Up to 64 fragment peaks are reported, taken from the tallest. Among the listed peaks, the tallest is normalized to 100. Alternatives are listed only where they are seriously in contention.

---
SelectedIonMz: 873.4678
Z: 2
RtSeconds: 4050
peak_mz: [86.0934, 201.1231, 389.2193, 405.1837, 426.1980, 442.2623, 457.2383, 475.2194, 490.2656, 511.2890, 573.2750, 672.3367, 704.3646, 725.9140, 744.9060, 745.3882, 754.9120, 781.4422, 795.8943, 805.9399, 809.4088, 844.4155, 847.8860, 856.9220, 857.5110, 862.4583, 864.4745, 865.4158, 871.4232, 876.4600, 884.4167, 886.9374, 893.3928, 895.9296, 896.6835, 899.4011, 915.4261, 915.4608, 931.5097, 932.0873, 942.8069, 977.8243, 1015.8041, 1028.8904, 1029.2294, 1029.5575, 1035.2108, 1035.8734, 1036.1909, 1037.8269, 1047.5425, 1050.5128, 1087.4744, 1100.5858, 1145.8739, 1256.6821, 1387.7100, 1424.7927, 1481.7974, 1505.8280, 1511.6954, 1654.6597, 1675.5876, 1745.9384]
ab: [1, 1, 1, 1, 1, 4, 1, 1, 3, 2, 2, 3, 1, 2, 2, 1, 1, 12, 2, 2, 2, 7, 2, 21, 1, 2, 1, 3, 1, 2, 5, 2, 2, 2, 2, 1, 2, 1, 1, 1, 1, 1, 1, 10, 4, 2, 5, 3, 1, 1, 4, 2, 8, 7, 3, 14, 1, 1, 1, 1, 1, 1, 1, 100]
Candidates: {"IQFTPDLLPSDITGTK": "60%", "something else": "40%"}
Measured neutral mass: 1744.921 Da
Ions assigned: b3 (389.22) | b4 (490.27) | p-18^2 (864.47) | y9 (931.51) | y12 (1256.68) | p (1745.94)

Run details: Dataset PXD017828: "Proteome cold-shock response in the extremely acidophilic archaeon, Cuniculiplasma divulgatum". The sample under study is from Cuniculiplasma divulgatum. The sample: strain: S5 (JCM 30642T); material: cells; medium: modified DSMZ medium 88. The proteins were cleaved with trypsin.